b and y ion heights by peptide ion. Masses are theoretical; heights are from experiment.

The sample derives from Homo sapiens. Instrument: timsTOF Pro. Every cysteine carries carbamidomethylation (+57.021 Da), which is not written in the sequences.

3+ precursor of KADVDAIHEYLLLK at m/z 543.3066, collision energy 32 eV
m_z = 260.197 int = 494 annotation = y2, m_z = 315.166 int = 506 annotation = b3,
m_z = 373.281 int = 247 annotation = y3, m_z = 414.235 int = 529 annotation = b4,
m_z = 425.725 int = 917 annotation = b8++, m_z = 458.269 int = 541 annotation = y7++,
m_z = 486.365 int = 353 annotation = y4, m_z = 490.246 int = 1000 annotation = b9++,
m_z = 529.262 int = 365 annotation = b5, m_z = 550.329 int = 471 annotation = y9++,
m_z = 571.777 int = 753 annotation = b10++, m_z = 600.299 int = 318 annotation = b6,
m_z = 607.843 int = 418 annotation = y10++, m_z = 628.320 int = 318 annotation = b11++,
m_z = 649.428 int = 435 annotation = y5, m_z = 657.377 int = 353 annotation = y11++,
m_z = 684.862 int = 712 annotation = b12++, m_z = 713.383 int = 571 annotation = b7,
m_z = 741.404 int = 312 annotation = b13++, m_z = 750.409 int = 359 annotation = y13++,
m_z = 778.471 int = 329 annotation = y6, m_z = 850.442 int = 135 annotation = b8,
m_z = 915.530 int = 583 annotation = y7, m_z = 1099.651 int = 318 annotation = y9,
m_z = 1142.548 int = 247 annotation = b10, m_z = 1214.678 int = 559 annotation = y10,
m_z = 1368.716 int = 59 annotation = b12

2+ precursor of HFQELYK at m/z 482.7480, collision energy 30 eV
m_z = 285.135 int = 529 annotation = b2, m_z = 310.176 int = 730 annotation = y2,
m_z = 413.193 int = 414 annotation = b3, m_z = 423.260 int = 529 annotation = y3,
m_z = 542.236 int = 1000 annotation = b4, m_z = 552.303 int = 626 annotation = y4,
m_z = 655.320 int = 667 annotation = b5, m_z = 680.361 int = 253 annotation = y5,
m_z = 818.383 int = 190 annotation = b6, m_z = 827.430 int = 339 annotation = y6

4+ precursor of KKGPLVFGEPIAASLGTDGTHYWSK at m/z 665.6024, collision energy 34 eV
m_z = 257.197 int = 374 annotation = b2, m_z = 312.216 int = 389 annotation = b6++,
m_z = 414.261 int = 450 annotation = b8++, m_z = 420.224 int = 573 annotation = y3,
m_z = 439.711 int = 756 annotation = y7++, m_z = 478.782 int = 1000 annotation = b9++,
m_z = 497.225 int = 351 annotation = y8++, m_z = 524.355 int = 176 annotation = b5,
m_z = 527.308 int = 481 annotation = b10++, m_z = 576.259 int = 473 annotation = y10++,
m_z = 583.287 int = 534 annotation = y4, m_z = 583.850 int = 260 annotation = b11++,
m_z = 623.424 int = 84 annotation = b6, m_z = 632.801 int = 328 annotation = y11++,
m_z = 654.887 int = 527 annotation = b13++, m_z = 676.318 int = 420 annotation = y12++,
m_z = 698.403 int = 397 annotation = b14++, m_z = 711.836 int = 290 annotation = y13++,
m_z = 720.346 int = 908 annotation = y5, m_z = 747.355 int = 344 annotation = y14++,
m_z = 770.492 int = 405 annotation = b7, m_z = 821.394 int = 374 annotation = y6,
m_z = 827.514 int = 573 annotation = b8, m_z = 852.423 int = 817 annotation = y16++,
m_z = 878.416 int = 374 annotation = y7, m_z = 891.493 int = 168 annotation = b18++,
m_z = 945.455 int = 99 annotation = y18++, m_z = 956.556 int = 542 annotation = b9,
m_z = 993.442 int = 183 annotation = y8, m_z = 1094.490 int = 198 annotation = y9,
m_z = 1120.589 int = 214 annotation = b22++, m_z = 1151.512 int = 550 annotation = y10,
m_z = 1351.628 int = 214 annotation = y12, m_z = 1422.665 int = 206 annotation = y13

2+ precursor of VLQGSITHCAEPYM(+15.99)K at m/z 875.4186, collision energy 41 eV
m_z = 294.148 int = 429 annotation = y2, m_z = 341.218 int = 237 annotation = b3,
m_z = 398.240 int = 114 annotation = b4, m_z = 457.212 int = 160 annotation = y3,
m_z = 485.272 int = 114 annotation = b5, m_z = 554.264 int = 1000 annotation = y4,
m_z = 598.356 int = 178 annotation = b6, m_z = 683.307 int = 215 annotation = y5,
m_z = 699.404 int = 110 annotation = b7, m_z = 754.344 int = 187 annotation = y6,
m_z = 836.462 int = 155 annotation = b8, m_z = 914.375 int = 164 annotation = y7,
m_z = 996.493 int = 210 annotation = b9, m_z = 1051.434 int = 96 annotation = y8,
m_z = 1067.530 int = 119 annotation = b10, m_z = 1152.481 int = 192 annotation = y9,
m_z = 1196.573 int = 365 annotation = b11, m_z = 1265.565 int = 110 annotation = y10,
m_z = 1293.626 int = 114 annotation = b12, m_z = 1409.619 int = 256 annotation = y12,
m_z = 1456.689 int = 347 annotation = b13, m_z = 1603.724 int = 205 annotation = b14

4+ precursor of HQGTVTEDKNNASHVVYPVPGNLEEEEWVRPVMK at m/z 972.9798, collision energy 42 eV
m_z = 266.125 int = 294 annotation = b2, m_z = 474.274 int = 538 annotation = y4,
m_z = 523.262 int = 361 annotation = b5, m_z = 630.376 int = 202 annotation = y5,
m_z = 651.829 int = 420 annotation = y10++, m_z = 729.444 int = 286 annotation = y6,
m_z = 753.353 int = 622 annotation = b7, m_z = 760.348 int = 1000 annotation = b14++,
m_z = 809.882 int = 437 annotation = b15++, m_z = 859.416 int = 235 annotation = b16++,
m_z = 868.380 int = 378 annotation = b8, m_z = 906.951 int = 361 annotation = y15++,
m_z = 940.948 int = 504 annotation = b17++, m_z = 1005.012 int = 92 annotation = y17++,
m_z = 1039.009 int = 92 annotation = b19++, m_z = 1044.566 int = 403 annotation = y8,
m_z = 1086.543 int = 269 annotation = y18++, m_z = 1087.535 int = 580 annotation = b20++,
m_z = 1136.078 int = 361 annotation = y19++, m_z = 1185.612 int = 193 annotation = y20++,
m_z = 1254.141 int = 227 annotation = y21++, m_z = 1431.694 int = 92 annotation = y11

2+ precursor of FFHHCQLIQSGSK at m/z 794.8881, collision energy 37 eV
m_z = 378.198 int = 1000 annotation = y4, m_z = 432.203 int = 607 annotation = b3,
m_z = 506.257 int = 679 annotation = y5, m_z = 569.262 int = 679 annotation = b4,
m_z = 619.341 int = 405 annotation = y6, m_z = 729.293 int = 262 annotation = b5,
m_z = 732.425 int = 119 annotation = y7, m_z = 970.435 int = 583 annotation = b7,
m_z = 1020.514 int = 119 annotation = y9, m_z = 1157.573 int = 774 annotation = y10

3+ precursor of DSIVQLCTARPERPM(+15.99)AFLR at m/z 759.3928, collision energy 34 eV
m_z = 316.150 int = 484 annotation = b3, m_z = 415.219 int = 606 annotation = b4,
m_z = 453.753 int = 680 annotation = y7++, m_z = 543.277 int = 377 annotation = b5,
m_z = 566.800 int = 1000 annotation = y9++, m_z = 621.319 int = 615 annotation = b11++,
m_z = 656.361 int = 254 annotation = b6, m_z = 730.893 int = 517 annotation = y12++,
m_z = 750.397 int = 582 annotation = y6, m_z = 810.909 int = 533 annotation = y13++,
m_z = 867.451 int = 394 annotation = y14++, m_z = 917.440 int = 328 annotation = b8,
m_z = 931.480 int = 402 annotation = y15++, m_z = 981.014 int = 524 annotation = y16++,
m_z = 988.477 int = 475 annotation = b9, m_z = 994.988 int = 451 annotation = b17++,
m_z = 1037.556 int = 558 annotation = y17++, m_z = 1051.530 int = 271 annotation = b18++,
m_z = 1144.578 int = 434 annotation = b10, m_z = 1526.774 int = 385 annotation = b13

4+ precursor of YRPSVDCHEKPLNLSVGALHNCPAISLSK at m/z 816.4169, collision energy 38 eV
m_z = 234.145 int = 163 annotation = y2, m_z = 320.172 int = 252 annotation = b2,
m_z = 347.229 int = 311 annotation = y3, m_z = 434.261 int = 585 annotation = y4,
m_z = 504.257 int = 526 annotation = b4, m_z = 508.224 int = 319 annotation = b8++,
m_z = 563.787 int = 1000 annotation = y10++, m_z = 572.746 int = 430 annotation = b9++,
m_z = 603.325 int = 207 annotation = b5, m_z = 618.382 int = 89 annotation = y6,
m_z = 620.329 int = 333 annotation = y11++, m_z = 636.793 int = 519 annotation = b10++,
m_z = 655.848 int = 363 annotation = y12++, m_z = 684.359 int = 800 annotation = y13++,
m_z = 685.320 int = 467 annotation = b11++, m_z = 715.435 int = 526 annotation = y7,
m_z = 718.352 int = 407 annotation = b6, m_z = 777.409 int = 311 annotation = y15++,
m_z = 855.425 int = 578 annotation = b14++, m_z = 875.466 int = 444 annotation = y8,
m_z = 878.383 int = 400 annotation = b7, m_z = 890.972 int = 378 annotation = y17++,
m_z = 898.941 int = 504 annotation = b15++, m_z = 948.475 int = 444 annotation = b16++,
m_z = 989.508 int = 467 annotation = y9, m_z = 996.041 int = 304 annotation = y19++,
m_z = 1012.505 int = 837 annotation = b18++, m_z = 1015.441 int = 170 annotation = b8,
m_z = 1060.088 int = 533 annotation = y20++, m_z = 1069.047 int = 629 annotation = b19++,
m_z = 1124.609 int = 333 annotation = y21++, m_z = 1126.567 int = 74 annotation = y10,
m_z = 1137.576 int = 200 annotation = b20++, m_z = 1144.484 int = 526 annotation = b9,
m_z = 1194.598 int = 333 annotation = b21++, m_z = 1272.579 int = 96 annotation = b10,
m_z = 1274.613 int = 422 annotation = b22++

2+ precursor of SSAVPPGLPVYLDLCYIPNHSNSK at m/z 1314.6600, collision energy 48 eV
m_z = 246.108 int = 783 annotation = b3, m_z = 345.177 int = 290 annotation = b4,
m_z = 435.220 int = 1000 annotation = y4, m_z = 442.230 int = 580 annotation = b5,
m_z = 596.304 int = 333 annotation = b7, m_z = 709.388 int = 377 annotation = b8,
m_z = 783.374 int = 753 annotation = y7, m_z = 905.509 int = 493 annotation = b10,
m_z = 1059.522 int = 304 annotation = y9, m_z = 1068.572 int = 652 annotation = b11

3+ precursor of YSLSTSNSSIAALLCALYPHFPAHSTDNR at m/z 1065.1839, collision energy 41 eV
m_z = 364.187 int = 725 annotation = b3, m_z = 404.189 int = 231 annotation = y3,
m_z = 451.219 int = 242 annotation = b4, m_z = 552.266 int = 791 annotation = b5,
m_z = 591.276 int = 725 annotation = y10++, m_z = 639.298 int = 275 annotation = b6,
m_z = 639.802 int = 824 annotation = y11++, m_z = 721.334 int = 912 annotation = y12++,
m_z = 729.327 int = 461 annotation = y6, m_z = 753.341 int = 374 annotation = b7,
m_z = 777.876 int = 264 annotation = y13++, m_z = 800.365 int = 539 annotation = y7,
m_z = 840.373 int = 297 annotation = b8, m_z = 893.410 int = 824 annotation = y15++,
m_z = 927.405 int = 450 annotation = b9, m_z = 949.952 int = 890 annotation = y16++,
m_z = 1006.494 int = 505 annotation = y17++, m_z = 1040.490 int = 132 annotation = b10,
m_z = 1042.013 int = 549 annotation = y18++, m_z = 1044.486 int = 275 annotation = y9,
m_z = 1075.533 int = 286 annotation = b20++, m_z = 1077.531 int = 648 annotation = y19++,
m_z = 1134.073 int = 517 annotation = y20++, m_z = 1177.589 int = 1000 annotation = y21++,
m_z = 1182.564 int = 736 annotation = b12, m_z = 1221.105 int = 637 annotation = y22++,
m_z = 1278.127 int = 494 annotation = y23++, m_z = 1278.597 int = 461 annotation = y11,
m_z = 1321.643 int = 593 annotation = y24++, m_z = 1415.682 int = 549 annotation = y26++,
m_z = 1441.661 int = 132 annotation = y12

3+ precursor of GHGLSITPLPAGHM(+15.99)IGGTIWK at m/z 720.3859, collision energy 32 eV
m_z = 195.088 int = 888 annotation = b2, m_z = 252.109 int = 479 annotation = b3,
m_z = 333.192 int = 623 annotation = y2, m_z = 365.193 int = 735 annotation = b4,
m_z = 382.208 int = 602 annotation = b8++, m_z = 452.225 int = 725 annotation = b5,
m_z = 529.776 int = 612 annotation = y9++, m_z = 565.309 int = 296 annotation = b6,
m_z = 619.836 int = 265 annotation = b13++, m_z = 642.332 int = 500 annotation = y12++,
m_z = 661.367 int = 612 annotation = y6, m_z = 666.357 int = 765 annotation = b7,
m_z = 747.400 int = 786 annotation = y14++, m_z = 774.451 int = 592 annotation = y7,
m_z = 797.924 int = 408 annotation = y15++, m_z = 806.917 int = 1000 annotation = b17++,
m_z = 854.466 int = 377 annotation = y16++, m_z = 876.494 int = 439 annotation = b9,
m_z = 897.982 int = 541 annotation = y17++, m_z = 913.983 int = 694 annotation = b19++,
m_z = 921.486 int = 296 annotation = y8, m_z = 973.547 int = 337 annotation = b10,
m_z = 983.035 int = 510 annotation = y19++, m_z = 1007.022 int = 531 annotation = b20++,
m_z = 1044.584 int = 102 annotation = b11, m_z = 1051.564 int = 112 annotation = y20++,
m_z = 1058.545 int = 561 annotation = y9, m_z = 1115.567 int = 633 annotation = y10,
m_z = 1283.656 int = 112 annotation = y12

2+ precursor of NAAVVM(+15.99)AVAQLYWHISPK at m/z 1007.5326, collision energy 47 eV
m_z = 244.166 int = 739 annotation = y2, m_z = 257.124 int = 440 annotation = b3,
m_z = 331.198 int = 418 annotation = y3, m_z = 356.193 int = 694 annotation = b4,
m_z = 444.282 int = 567 annotation = y4, m_z = 455.261 int = 1000 annotation = b5,
m_z = 581.341 int = 351 annotation = y5, m_z = 602.297 int = 269 annotation = b6,
m_z = 673.334 int = 560 annotation = b7, m_z = 767.420 int = 179 annotation = y6,
m_z = 772.402 int = 366 annotation = b8, m_z = 843.439 int = 75 annotation = b9,
m_z = 930.483 int = 522 annotation = y7, m_z = 971.498 int = 381 annotation = b10,
m_z = 1043.567 int = 75 annotation = y8, m_z = 1084.582 int = 642 annotation = b11,
m_z = 1171.626 int = 187 annotation = y9, m_z = 1242.663 int = 455 annotation = y10,
m_z = 1247.645 int = 239 annotation = b12, m_z = 1341.731 int = 306 annotation = y11,
m_z = 1412.769 int = 179 annotation = y12, m_z = 1433.725 int = 157 annotation = b13,
m_z = 1559.804 int = 239 annotation = y13, m_z = 1658.872 int = 82 annotation = y14

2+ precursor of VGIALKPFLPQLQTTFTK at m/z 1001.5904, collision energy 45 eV
m_z = 270.181 int = 587 annotation = b3, m_z = 341.218 int = 479 annotation = b4,
m_z = 395.229 int = 678 annotation = y3, m_z = 454.302 int = 1000 annotation = b5,
m_z = 496.277 int = 83 annotation = y4, m_z = 582.397 int = 777 annotation = b6,
m_z = 597.324 int = 735 annotation = y5, m_z = 725.383 int = 388 annotation = y6,
m_z = 838.467 int = 488 annotation = y7, m_z = 939.603 int = 240 annotation = b9,
m_z = 1063.578 int = 554 annotation = y9, m_z = 1164.714 int = 190 annotation = b11,
m_z = 1420.783 int = 488 annotation = y12